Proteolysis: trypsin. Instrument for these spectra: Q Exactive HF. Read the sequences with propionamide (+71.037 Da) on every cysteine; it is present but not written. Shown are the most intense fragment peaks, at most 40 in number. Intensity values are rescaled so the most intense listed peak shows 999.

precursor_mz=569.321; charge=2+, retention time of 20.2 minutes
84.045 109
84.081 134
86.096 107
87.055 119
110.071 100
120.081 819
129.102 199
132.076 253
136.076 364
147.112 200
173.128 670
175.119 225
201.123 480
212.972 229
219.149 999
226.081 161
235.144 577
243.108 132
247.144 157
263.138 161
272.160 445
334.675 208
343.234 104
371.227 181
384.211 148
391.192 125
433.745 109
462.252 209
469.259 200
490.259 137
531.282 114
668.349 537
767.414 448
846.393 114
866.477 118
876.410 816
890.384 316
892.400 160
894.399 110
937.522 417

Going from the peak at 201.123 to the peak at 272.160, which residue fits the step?
The step is 71.037; alanine (A) has residue mass 71.037 and matches it.

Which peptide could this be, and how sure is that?
TVAVVHEVQR, 99%

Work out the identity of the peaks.
mz,ion
175.119,y1
531.282,y4
668.349,y5
334.675,y5++
767.414,y6
384.211,y6++
866.477,y7
433.745,y7++
937.522,y8
469.259,y8++
201.123,b2
272.160,b3
371.227,b4
173.128,a2
343.234,a4
84.045,imm(E-H2O)
110.071,imm(H)

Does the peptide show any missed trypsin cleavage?
None.

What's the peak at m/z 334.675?
The peak at m/z 334.675 comes from y5++, that is, the last 5 residues (HEVQR), charge 2+.